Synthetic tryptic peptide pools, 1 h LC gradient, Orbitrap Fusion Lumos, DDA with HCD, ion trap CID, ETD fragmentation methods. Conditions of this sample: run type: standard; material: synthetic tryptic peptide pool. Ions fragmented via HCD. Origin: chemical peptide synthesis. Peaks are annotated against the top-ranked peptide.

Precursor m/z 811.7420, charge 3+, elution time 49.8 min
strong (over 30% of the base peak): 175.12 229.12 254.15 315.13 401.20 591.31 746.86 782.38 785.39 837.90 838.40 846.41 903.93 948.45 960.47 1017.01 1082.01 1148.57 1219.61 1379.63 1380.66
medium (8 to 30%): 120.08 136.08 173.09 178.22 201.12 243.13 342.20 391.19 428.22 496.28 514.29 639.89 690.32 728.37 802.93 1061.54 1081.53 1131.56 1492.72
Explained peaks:
175.12,y1
391.19,y3
591.31,y5
728.37,y6
785.39,y7
948.45,y8
1061.54,y9
1148.57,y10
1219.61,y11
1379.63,y12
690.32,y12++
1492.72,y13
746.86,y13++
782.38,y14++
846.41,y15++
903.93,y16++
960.47,y17++
1017.01,y18++
1081.53,y19++
173.09,b2
401.20,b4
514.29,b5
837.90,y15-NH3++
254.15,b3-H2O
496.28,b5-H2O
201.12,TV internal
229.12,VE internal
243.13,EL internal
315.13,DQA internal
342.20,VEL internal
428.22,LDQA internal
136.08,immonium Y
838.40,y15-NH3++ M+1
1380.66,y12 M+1
Best match: ATVELLDQALC[Carbamidomethyl]ASLYGHSLTDR
Match confidence: very high
Could also be: none close
Mods: carbamidomethylation on C11 | Calculated mass: 2432.2006 Da | Matched intensity: 91% | Backbone bonds with an ion: 18 of 21 | Observed mass: 2432.204 Da